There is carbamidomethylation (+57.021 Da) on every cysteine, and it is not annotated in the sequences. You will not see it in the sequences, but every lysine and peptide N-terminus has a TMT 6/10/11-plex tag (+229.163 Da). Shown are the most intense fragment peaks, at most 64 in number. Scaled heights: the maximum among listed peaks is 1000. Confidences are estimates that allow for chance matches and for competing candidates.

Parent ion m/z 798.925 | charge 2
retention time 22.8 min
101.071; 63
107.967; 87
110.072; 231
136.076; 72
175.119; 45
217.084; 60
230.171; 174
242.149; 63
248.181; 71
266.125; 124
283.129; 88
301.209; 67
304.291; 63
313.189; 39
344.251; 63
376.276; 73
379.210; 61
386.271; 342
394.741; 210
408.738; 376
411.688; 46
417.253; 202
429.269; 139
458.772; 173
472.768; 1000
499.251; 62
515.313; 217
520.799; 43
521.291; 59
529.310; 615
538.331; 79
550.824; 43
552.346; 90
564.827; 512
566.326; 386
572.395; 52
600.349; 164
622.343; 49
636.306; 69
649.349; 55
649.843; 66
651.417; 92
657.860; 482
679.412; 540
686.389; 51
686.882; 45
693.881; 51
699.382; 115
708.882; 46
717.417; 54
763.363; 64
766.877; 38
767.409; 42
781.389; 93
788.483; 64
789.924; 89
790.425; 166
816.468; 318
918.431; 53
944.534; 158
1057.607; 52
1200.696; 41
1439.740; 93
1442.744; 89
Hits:
1) AQHLHQLAADTY (prob. 0.99)
Modified residues: only the fixed ones; Elemental formula: C68[13C]4H110N19[15N]O21; Matched intensity: 66%; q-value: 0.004; Protein match: Somatotropin (Gh1, P01244); Position in protein: 43-54; Taxon: Rattus norvegicus; Observed mass: 1595.835 Da; Peptide ends: one end was not made by the enzyme; Residues whose order the peaks leave open: T11-Y12
Peaks accounted for: Imm-Q 101.071; Imm-H 110.072; Imm-Y 136.076; DT internal 217.084; cleaved tag 230.171; QL internal 242.149; QH internal 266.125; y2+ 283.129; b1+ 301.209; QLA internal 313.189; QHL internal 379.210; b2+ 429.269; b6++ 472.768; b7-NH3++ 520.799; b7++ 529.310; a3+ 538.331; b8++ 564.827; b3+ 566.326; b9++ 600.349; b10-NH3++ 649.349; a4+ 651.417; b10++ 657.860; b4+ 679.412; b11-H2O++ 699.382; y7-H2O+ 763.363; p-H2O++ 789.924; p-H2O++ isotope 790.425; b5+ 816.468; y8+ 918.431; b6+ 944.534; b7+ 1057.607

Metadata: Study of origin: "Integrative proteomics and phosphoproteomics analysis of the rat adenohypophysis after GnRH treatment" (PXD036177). The sample comes from Rattus norvegicus. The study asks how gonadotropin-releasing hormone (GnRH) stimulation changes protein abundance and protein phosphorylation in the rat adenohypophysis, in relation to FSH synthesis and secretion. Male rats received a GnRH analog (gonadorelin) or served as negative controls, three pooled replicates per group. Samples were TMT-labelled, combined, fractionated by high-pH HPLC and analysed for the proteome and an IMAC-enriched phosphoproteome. Sample conditions: material: adenohypophysis; multiplexed conditions: negative control and GnRH (gonadorelin) treated. The proteins had been digested by trypsin. Tandem mass spectra were obtained on Q Exactive HF by means of HCD fragmentation.